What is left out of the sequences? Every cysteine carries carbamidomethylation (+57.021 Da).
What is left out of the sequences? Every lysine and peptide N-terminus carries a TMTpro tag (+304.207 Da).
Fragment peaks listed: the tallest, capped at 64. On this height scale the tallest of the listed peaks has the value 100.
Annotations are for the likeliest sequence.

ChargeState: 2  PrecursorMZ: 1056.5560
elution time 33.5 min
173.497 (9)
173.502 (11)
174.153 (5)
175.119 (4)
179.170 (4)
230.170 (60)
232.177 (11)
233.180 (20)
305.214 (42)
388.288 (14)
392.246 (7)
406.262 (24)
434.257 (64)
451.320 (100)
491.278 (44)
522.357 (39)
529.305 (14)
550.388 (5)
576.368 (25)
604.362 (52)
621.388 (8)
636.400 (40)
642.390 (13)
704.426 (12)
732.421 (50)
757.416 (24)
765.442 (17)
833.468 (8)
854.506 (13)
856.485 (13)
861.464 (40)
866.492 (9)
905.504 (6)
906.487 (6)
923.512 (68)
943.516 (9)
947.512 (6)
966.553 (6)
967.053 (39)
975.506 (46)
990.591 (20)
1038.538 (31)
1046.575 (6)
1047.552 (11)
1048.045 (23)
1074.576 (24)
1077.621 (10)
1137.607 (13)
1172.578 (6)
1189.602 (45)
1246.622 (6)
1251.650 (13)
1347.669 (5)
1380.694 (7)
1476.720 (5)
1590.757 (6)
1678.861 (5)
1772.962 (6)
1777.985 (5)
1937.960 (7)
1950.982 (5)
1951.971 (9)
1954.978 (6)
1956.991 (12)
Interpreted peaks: {"451.320": "y1 +K", "522.357": "y2 +A", "636.400": "y3 +N", "765.442": "y4 +E", "866.492": "y5 +T", "923.512": "y6 +G", "1038.538": "y7 +D", "1137.607": "y8 +V", "1251.650": "y9 +N", "1380.694": "y10 +E", "1678.861": "y13 +GLQ", "434.257": "b1 +E", "491.278": "b2 +G", "604.362": "b3 +L", "732.421": "b4 +Q", "861.464": "b5 +E", "975.506": "b6 +N", "1074.576": "b7 +V", "1189.602": "b8 +D", "1246.622": "b9 +G", "1347.669": "b10 +T", "1476.720": "b11 +E", "1590.757": "b12 +N", "905.504": "y6-H2O", "906.487": "y6-NH3", "1172.578": "b8-NH3", "406.262": "a1", "576.368": "a3", "704.426": "a4", "833.468": "a5", "947.512": "a6", "1046.575": "a7", "1047.552": "prec-H2O 2+", "1048.045": "prec-NH3 2+", "305.214": "cleaved tag"}
Hits:
* EGLQENVDGTENAK, probability 0.99
PTMs: only the fixed ones | Formula: C76[13C]14H148N20[15N]4O33 | Share of listed intensity explained: 71% | Observed mass: 2111.097 Da | Stretches of unproven order: none

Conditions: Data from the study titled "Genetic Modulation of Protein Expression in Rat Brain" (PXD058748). The sample originates from Rattus norvegicus. Sample details: material: whole brain. The protein sample was treated with trypsin for digestion. The mass spectrometer used was Orbitrap Fusion, with HCD as the fragmentation method.